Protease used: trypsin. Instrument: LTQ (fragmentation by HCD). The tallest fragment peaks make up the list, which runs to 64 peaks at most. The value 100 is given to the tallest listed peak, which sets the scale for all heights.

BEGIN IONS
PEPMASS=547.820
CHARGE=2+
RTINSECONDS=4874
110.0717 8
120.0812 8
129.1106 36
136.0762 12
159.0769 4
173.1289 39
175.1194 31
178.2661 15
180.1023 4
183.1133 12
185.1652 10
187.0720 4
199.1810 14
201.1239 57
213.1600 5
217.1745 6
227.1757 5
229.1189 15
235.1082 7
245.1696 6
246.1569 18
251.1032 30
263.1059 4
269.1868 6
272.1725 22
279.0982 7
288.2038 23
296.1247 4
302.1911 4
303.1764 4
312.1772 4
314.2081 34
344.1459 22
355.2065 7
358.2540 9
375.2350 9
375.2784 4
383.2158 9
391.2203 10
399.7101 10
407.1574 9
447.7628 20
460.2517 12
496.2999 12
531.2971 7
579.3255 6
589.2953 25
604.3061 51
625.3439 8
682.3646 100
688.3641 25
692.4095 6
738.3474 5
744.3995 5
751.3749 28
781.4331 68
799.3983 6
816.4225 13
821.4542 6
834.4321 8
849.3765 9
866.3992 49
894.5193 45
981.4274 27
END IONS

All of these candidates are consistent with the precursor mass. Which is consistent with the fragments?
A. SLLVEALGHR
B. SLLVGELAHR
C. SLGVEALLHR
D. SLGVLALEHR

The answer is B. b and y ions that find a matching peak: 9 for A, 12 for B, 5 for C and 6 for D.

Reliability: firm
Interpreted peaks: H immonium 110.0717, GE-CO internal 159.0769, a2 173.1289, y1 175.1194, b2-H2O 183.1133, LV-CO internal 185.1652, GE internal 187.0720, LL-CO internal 199.1810, b2 201.1239, LV internal 213.1600, LL internal 227.1757, y2 312.1772, b3 314.2081, y3 383.2158, y7²⁺ 391.2203, y8²⁺ 447.7628, y4 496.2999, y5 625.3439, y6 682.3646, y7 781.4331, y8 894.5193